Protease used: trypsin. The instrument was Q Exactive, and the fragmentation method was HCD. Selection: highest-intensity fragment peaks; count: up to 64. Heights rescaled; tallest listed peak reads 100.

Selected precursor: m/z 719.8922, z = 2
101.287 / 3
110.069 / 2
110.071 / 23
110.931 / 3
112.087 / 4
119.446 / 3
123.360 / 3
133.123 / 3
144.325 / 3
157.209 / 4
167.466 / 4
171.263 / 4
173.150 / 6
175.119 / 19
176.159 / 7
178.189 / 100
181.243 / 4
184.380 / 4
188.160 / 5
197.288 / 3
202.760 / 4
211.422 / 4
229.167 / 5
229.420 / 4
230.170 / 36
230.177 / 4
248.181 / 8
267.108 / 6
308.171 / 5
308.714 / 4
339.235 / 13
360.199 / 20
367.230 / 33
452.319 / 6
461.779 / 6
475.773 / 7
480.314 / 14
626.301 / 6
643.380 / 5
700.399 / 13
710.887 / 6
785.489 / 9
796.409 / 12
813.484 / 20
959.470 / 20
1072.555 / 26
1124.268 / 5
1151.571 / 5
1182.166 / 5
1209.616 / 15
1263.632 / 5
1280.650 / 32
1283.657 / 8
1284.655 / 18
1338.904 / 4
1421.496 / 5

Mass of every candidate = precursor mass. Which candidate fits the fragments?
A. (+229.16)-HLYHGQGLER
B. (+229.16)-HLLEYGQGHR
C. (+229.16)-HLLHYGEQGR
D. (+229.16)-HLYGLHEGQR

Result: D, (+229.16)-HLYGLHEGQR. Tally of matched b and y ions: 7 for A, 5 for B, 7 for C and 12 for D.

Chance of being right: 99%
Peak assignments: 110.071 [Imm-H] | 112.087 [Imm-R-NH3] | 175.119 [y1] | 230.170 [tag ion] | 267.108 [int(HE)] | 308.171 [int(GLH)] | 339.235 [a1] | 360.199 [y3] | 367.230 [b1] | 452.319 [a2] | 475.773 [b6++] | 480.314 [b2] | 626.301 [y5] | 643.380 [b3] | 700.399 [b4] | 710.887 [p-H2O++] | 785.489 [a5] | 796.409 [y7] | 813.484 [b5] | 959.470 [y8] | 1072.555 [y9]